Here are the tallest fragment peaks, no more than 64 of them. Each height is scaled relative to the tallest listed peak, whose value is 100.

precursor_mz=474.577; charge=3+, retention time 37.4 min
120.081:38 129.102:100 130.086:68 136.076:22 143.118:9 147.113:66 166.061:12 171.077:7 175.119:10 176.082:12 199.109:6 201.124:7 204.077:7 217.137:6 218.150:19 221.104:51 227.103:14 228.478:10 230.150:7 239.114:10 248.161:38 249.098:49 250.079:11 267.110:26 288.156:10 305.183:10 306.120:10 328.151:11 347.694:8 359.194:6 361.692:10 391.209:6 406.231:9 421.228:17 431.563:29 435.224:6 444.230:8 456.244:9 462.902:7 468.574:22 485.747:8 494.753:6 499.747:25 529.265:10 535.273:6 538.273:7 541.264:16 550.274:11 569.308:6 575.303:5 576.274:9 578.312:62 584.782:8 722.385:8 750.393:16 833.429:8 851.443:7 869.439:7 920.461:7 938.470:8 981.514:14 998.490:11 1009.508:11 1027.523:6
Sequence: EHGIRFFETSAK (99%)
Formula: C64H96N18O19; Theoretical neutral mass: 1420.7099 Da; Backbone bonds with an ion: 7 of 11; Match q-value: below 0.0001; Order taken from the database: G3-F7
Fragment annotation:
120.081 38 F immonium
129.102 100 y1-H2O
130.086 68 y1-NH3
136.076 22 ?
143.118 9 ?
147.113 66 y1
166.061 12 ?
171.077 7 ?
175.119 10 ?
176.082 12 ?
199.109 6 ?
201.124 7 y2-NH3
204.077 7 ?
217.137 6 ?
218.150 19 y2
221.104 51 ?
227.103 14 ?
228.478 10 ?
230.150 7 ?
239.114 10 a2
248.161 38 ?
249.098 49 b2-H2O
250.079 11 ?
267.110 26 b2
288.156 10 y3-NH3
305.183 10 y3
306.120 10 b3-H2O
328.151 11 ?
347.694 8 ?
359.194 6 ?
361.692 10 b6-H2O(2+)
391.209 6 ?
406.231 9 y4
421.228 17 ?
431.563 29 y11(3+)
435.224 6 b7-H2O(2+)
444.230 8 b7(2+)
456.244 9 ?
462.902 7 ?
468.574 22 p-H2O(3+)
485.747 8 ?
494.753 6 ?
499.747 25 b8-H2O(2+)
529.265 10 ?
535.273 6 y5
538.273 7 ?
541.264 16 ?
550.274 11 b9-H2O(2+)
569.308 6 y10-H2O(2+)
575.303 5 b5-H2O
576.274 9 ?
578.312 62 y10(2+)
584.782 8 ?
722.385 8 ?
750.393 16 ?
833.429 8 ?
851.443 7 ?
869.439 7 b7-H2O
920.461 7 ?
938.470 8 ?
981.514 14 ?
998.490 11 b8-H2O
1009.508 11 ?
1027.523 6 ?

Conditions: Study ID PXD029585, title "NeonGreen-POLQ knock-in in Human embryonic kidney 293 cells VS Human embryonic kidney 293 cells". The analysed material came from Homo sapiens. Protease for the digest: trypsin. MS2 spectra: HCD, acquired on Orbitrap Exploris 480.